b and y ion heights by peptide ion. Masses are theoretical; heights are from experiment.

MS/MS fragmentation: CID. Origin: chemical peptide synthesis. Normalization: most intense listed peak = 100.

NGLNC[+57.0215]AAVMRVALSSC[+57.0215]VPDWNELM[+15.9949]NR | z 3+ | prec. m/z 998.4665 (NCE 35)
1190.526 / 100% (y9); 595.767 / 22% (y9++); 902.437 / 22% (b17++); 978.446 / 13% (y7); 1289.594 / 11% (y10);
1101.516 / 10% (b20++); 1370.703 / 10% (b13); 792.367 / 9% (y6); 812.348 / 9% (y13++); 931.412 / 9% (b9);
852.903 / 8% (b16++); 950.963 / 8% (b18++); 1097.514 / 8% (y18++); 868.890 / 7% (y14++); 1147.048 / 7% (y19++);
1182.567 / 7% (y20++); 1257.619 / 7% (b12); 1803.866 / 7% (b17); 678.324 / 6% (y5); 729.371 / 6% (b14++);
1093.473 / 6% (y8); 1158.538 / 6% (b21++); 1279.601 / 6% (b23++); 1298.100 / 6% (y22++); 645.301 / 5% (y10++);
904.409 / 5% (y15++); 953.943 / 5% (y16++); 1186.582 / 5% (b11); 1353.119 / 5% (b24++); 1355.122 / 5% (y23++);
549.281 / 4% (y4); 685.855 / 4% (b13++); 768.832 / 4% (y12++); 772.887 / 4% (b15++); 1087.514 / 4% (b10);
1218.085 / 4% (y21++); 1223.059 / 4% (b22++); 1449.625 / 4% (y11); 629.313 / 3% (b12++); 725.316 / 3% (y11++);
800.372 / 3% (b8); 1031.994 / 3% (y17++); 1410.140 / 3% (b25++); 1536.657 / 3% (y12); 1623.689 / 3% (y13);
399.199 / 2% (b4); 436.197 / 2% (y3); 544.260 / 2% (b10++); 559.229 / 2% (b5); 593.795 / 2% (b11++);
630.266 / 2% (b6); 701.304 / 2% (b7); 1411.664 / 2% (y24++); 1457.735 / 2% (b14); 1544.767 / 2% (b15);
339.666 / 1% (y5++); 1440.175 / 1% (y25++); 1704.798 / 1% (b16); 1736.773 / 1% (y14)

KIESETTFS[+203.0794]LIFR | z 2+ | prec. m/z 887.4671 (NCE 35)
1403.705 / 100% (y10); 789.399 / 94% (b7); 1187.631 / 89% (y8); 587.304 / 86% (b5); 985.535 / 81% (y6);
823.420 / 68% (y12++); 800.411 / 58% (b12++); 936.467 / 58% (b8); 435.271 / 53% (y3); 1532.748 / 53% (y11);
1086.583 / 45% (y7); 371.229 / 40% (b3); 548.355 / 31% (y4); 322.187 / 26% (y2); 688.351 / 25% (b6);
1645.832 / 20% (y12); 838.467 / 19% (y5); 458.261 / 18% (b4); 658.840 / 18% (y9++); 670.335 / 17% (b10++);
1316.673 / 16% (y9); 702.356 / 15% (y10++); 344.679 / 10% (b6++); 766.878 / 10% (y11++); 1452.747 / 9% (b11);
726.877 / 7% (b11++); 1226.579 / 7% (b9); 1339.663 / 6% (b10); 594.319 / 5% (y8++); 1599.815 / 5% (b12);
543.795 / 4% (y7++); 613.793 / 3% (b9++)

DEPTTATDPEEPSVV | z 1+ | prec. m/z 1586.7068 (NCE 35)
1186.475 / 100% (b11); 1469.628 / 51% (b14); 756.377 / 44% (y7); 1342.637 / 29% (y13); 871.404 / 9% (y8);
1057.432 / 9% (b10); 831.337 / 8% (b8); 972.452 / 6% (y9); 1370.559 / 5% (b13); 1043.489 / 4% (y10);
1144.537 / 4% (y11); 716.310 / 3% (b7); 615.262 / 2% (b6); 1283.527 / 2% (b12); 928.389 / 1% (b9);
1471.680 / 1% (y14)

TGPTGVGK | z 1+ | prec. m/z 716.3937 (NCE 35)
513.267 / 100% (b6); 558.325 / 91% (y6); 360.224 / 38% (y4); 414.198 / 23% (b5); 570.288 / 17% (b7);
303.203 / 15% (y3); 615.346 / 15% (y7); 256.129 / 9% (b3); 461.272 / 6% (y5); 357.177 / 5% (b4);
204.134 / 2% (y2)

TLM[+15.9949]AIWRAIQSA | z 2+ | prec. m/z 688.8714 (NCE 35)
600.832 / 100% (b10++); 644.348 / 98% (b11++); 1072.597 / 96% (b9); 645.368 / 88% (y6); 831.447 / 48% (y7);
305.146 / 34% (y3); 536.802 / 30% (b9++); 638.348 / 30% (y11++); 546.296 / 29% (b5); 581.805 / 29% (y10++);
888.476 / 27% (b7); 433.212 / 23% (b4); 489.267 / 18% (y5); 959.513 / 18% (b8); 1200.656 / 18% (b10);
732.375 / 15% (b6); 480.260 / 12% (b8++); 944.531 / 11% (y8); 508.288 / 10% (y9++); 1015.568 / 9% (y9);
418.230 / 8% (y4); 472.769 / 5% (y8++); 444.742 / 4% (b7++); 416.227 / 3% (y7++); 1162.604 / 3% (y10);
362.174 / 1% (b3)

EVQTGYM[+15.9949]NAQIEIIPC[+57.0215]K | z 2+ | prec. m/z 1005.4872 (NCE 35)
404.196 / 100% (y3); 1606.778 / 93% (b14); 517.280 / 31% (y4); 1493.694 / 25% (b13); 759.407 / 19% (y6);
891.432 / 16% (y15++); 1332.665 / 13% (y11); 1185.630 / 12% (y10); 827.402 / 10% (y14++); 1251.567 / 9% (b11);
630.364 / 8% (y5); 872.491 / 8% (y7); 1380.610 / 7% (b12); 1653.797 / 7% (y14); 1495.728 / 6% (y12);
1552.750 / 6% (y13); 307.143 / 5% (y2); 825.345 / 4% (b7); 1071.587 / 4% (y9); 357.177 / 3% (b3);
458.225 / 3% (b4); 678.309 / 3% (b6); 748.368 / 3% (y12++); 939.388 / 3% (b8); 940.966 / 3% (y16++);
1138.483 / 3% (b10); 666.836 / 2% (y11++); 776.879 / 2% (y13++); 515.246 / 1% (b5)

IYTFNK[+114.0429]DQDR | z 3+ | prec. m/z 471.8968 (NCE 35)
569.268 / 100% (y8++); 650.799 / 29% (y9++); 277.155 / 12% (b2); 418.204 / 7% (y3); 533.231 / 7% (y4);
518.744 / 6% (y7++); 388.188 / 4% (y5++); 445.210 / 4% (y6++); 290.146 / 2% (y2); 378.202 / 2% (b3);
441.229 / 2% (b6++); 175.119 / 1% (y1); 498.743 / 1% (b7++); 889.412 / 1% (y6)

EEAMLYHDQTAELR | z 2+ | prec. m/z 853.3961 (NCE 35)
969.475 / 100% (y8); 1132.538 / 99% (y9); 724.354 / 72% (y12++); 832.416 / 66% (y7); 717.389 / 31% (y6);
1245.622 / 31% (y10); 1418.589 / 22% (b12); 788.875 / 21% (y13++); 989.403 / 21% (b8); 288.203 / 18% (y2);
688.835 / 16% (y11++); 874.376 / 16% (b7); 566.773 / 15% (y9++); 589.330 / 15% (y5); 623.315 / 15% (y10++);
737.317 / 15% (b6); 330.130 / 11% (b3); 488.283 / 10% (y4); 574.254 / 9% (b5); 485.241 / 6% (y8++);
1117.462 / 6% (b9); 1376.663 / 6% (y11); 417.246 / 5% (y3); 709.798 / 5% (b12++); 1531.673 / 5% (b13);
259.092 / 4% (b2); 461.170 / 4% (b4); 1289.547 / 4% (b11); 559.235 / 2% (b9++); 1218.510 / 2% (b10);
1447.700 / 2% (y12)

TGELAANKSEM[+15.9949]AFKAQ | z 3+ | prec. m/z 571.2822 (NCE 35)
656.322 / 100% (y12++); 620.803 / 54% (y11++); 712.864 / 38% (y13++); 585.285 / 21% (y10++); 783.385 / 20% (b15++);
288.119 / 18% (b3); 777.385 / 17% (y14++); 401.203 / 15% (b4); 472.240 / 15% (b5); 657.320 / 15% (b7);
528.263 / 12% (y9++); 747.867 / 11% (b14++); 493.277 / 9% (y4); 501.249 / 8% (b10++); 543.277 / 8% (b6);
683.819 / 8% (b13++); 711.349 / 7% (y6); 356.178 / 6% (y6++); 805.896 / 6% (y15++); 564.314 / 5% (y5);
610.285 / 4% (b12++); 464.216 / 3% (y8++); 436.727 / 2% (b9++); 785.415 / 2% (b8); 840.392 / 2% (y7);
1001.490 / 2% (b10); 346.208 / 1% (y3); 420.700 / 1% (y7++); 927.424 / 1% (y8)

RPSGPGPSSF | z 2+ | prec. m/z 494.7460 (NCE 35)
736.374 / 100% (b8); 412.206 / 80% (b9++); 254.161 / 75% (b2); 823.406 / 75% (b9); 552.289 / 64% (b6);
253.118 / 54% (y2); 166.086 / 49% (y1); 437.203 / 44% (y4); 735.331 / 44% (y8); 325.174 / 34% (b7++);
398.215 / 32% (b4); 591.277 / 27% (y6); 648.299 / 27% (y7); 341.193 / 22% (b3); 368.690 / 15% (b8++);
649.342 / 14% (b7); 276.648 / 12% (b6++); 340.150 / 3% (y3)

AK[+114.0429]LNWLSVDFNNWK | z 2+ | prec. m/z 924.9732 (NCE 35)
1009.474 / 100% (y8); 823.373 / 71% (y6); 1122.558 / 58% (y9); 840.473 / 49% (b6); 708.346 / 36% (y5);
1422.680 / 32% (y11); 1535.764 / 31% (y12); 1308.637 / 30% (y10); 1026.573 / 25% (b8); 727.389 / 24% (b5);
1141.600 / 15% (b9); 427.266 / 14% (b3); 561.278 / 9% (y4); 314.182 / 7% (b2); 541.309 / 7% (b4);
1288.668 / 7% (b10); 851.920 / 5% (b13++); 889.455 / 5% (y13++); 1516.754 / 5% (b12); 333.192 / 4% (y2);
447.235 / 4% (y3); 1402.711 / 4% (b11); 711.844 / 3% (y11++); 758.881 / 3% (b12++); 1702.834 / 3% (b13);
561.783 / 2% (y9++); 768.386 / 1% (y12++)

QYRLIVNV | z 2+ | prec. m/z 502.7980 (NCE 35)
444.282 / 100% (y4); 773.467 / 91% (b6); 232.129 / 56% (y2); 674.398 / 50% (b5); 331.198 / 32% (y3);
357.237 / 15% (y6++); 887.510 / 15% (b7); 387.237 / 12% (b6++); 713.467 / 12% (y6); 292.129 / 6% (b2);
448.230 / 6% (b3); 557.366 / 3% (y5); 561.314 / 3% (b4)